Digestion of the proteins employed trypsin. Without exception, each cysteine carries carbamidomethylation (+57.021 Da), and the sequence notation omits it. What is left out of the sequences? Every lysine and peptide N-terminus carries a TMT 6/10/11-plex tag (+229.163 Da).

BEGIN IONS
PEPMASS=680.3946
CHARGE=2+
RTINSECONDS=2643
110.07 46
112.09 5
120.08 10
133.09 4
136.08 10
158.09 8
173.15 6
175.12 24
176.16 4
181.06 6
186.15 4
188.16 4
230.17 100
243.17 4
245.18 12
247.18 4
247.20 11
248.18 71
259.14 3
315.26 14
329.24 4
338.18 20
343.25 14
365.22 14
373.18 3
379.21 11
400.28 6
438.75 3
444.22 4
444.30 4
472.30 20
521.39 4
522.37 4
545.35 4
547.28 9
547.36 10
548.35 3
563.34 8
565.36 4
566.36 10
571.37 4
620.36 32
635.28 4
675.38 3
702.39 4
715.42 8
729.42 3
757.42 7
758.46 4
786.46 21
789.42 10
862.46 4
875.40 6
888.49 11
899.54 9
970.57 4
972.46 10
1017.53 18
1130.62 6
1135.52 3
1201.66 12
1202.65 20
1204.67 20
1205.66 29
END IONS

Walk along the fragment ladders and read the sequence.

The precursor has m/z 680.3946 and charge 2+, which gives a neutral mass of 1358.775 Da.

y series, C-terminal residue first, counted from water plus a proton (19.018):
y1 175.12: +156.10 = R
y 702.39: +527.27 = an unread stretch
y 789.42: +87.03 = S
y 888.49: +99.07 = V
y 1017.53: +129.04 = E
The last y ion falls 342.25 short of MH+, which corresponds to L/I with the terminal +229.16

b ions: N-terminus first, starting mass one proton (1.007):
b1 343.25: +342.24 = L/I with the terminal +229.16
b2 472.30: +129.05 = E
b3 571.37: +99.07 = V
b5 715.42: +144.05 = a gap (could be G + S, in either order)
b6 786.46: +71.04 = A
b7 899.54: +113.08 = L/I
b8 970.57: +71.03 = A

From b 715.42, y 702.39 and the neutral mass: 57.02 = G
From b 970.57, y 175.12 and the neutral mass: 215.10 = a gap (could be N + T, or Q + S, in either order)

What the steps support is LEVSGALA(215.10 Da)R; they leave the rest open. Each L may be isoleucine.

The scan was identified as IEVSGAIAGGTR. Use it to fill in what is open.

GGT weighs 215.091, for the gap of 215.10.
Its calculated mass is 1358.772 Da, and the precursor gives 1358.775.

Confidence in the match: 0.99
Peak annotations: imm(R-17) 112.09, y1-17 158.09, y1 175.12, intact tag 230.17, y2-17 259.14, a1 315.26, b1 343.25, y4-17 373.18, y5-17 444.22, a2 444.30, b2 472.30, b3 571.37, y8 702.39, b5 715.42, a6 758.46, b6 786.46, y9 789.42, y10 888.49, b7 899.54, b8 970.57, y11 1017.53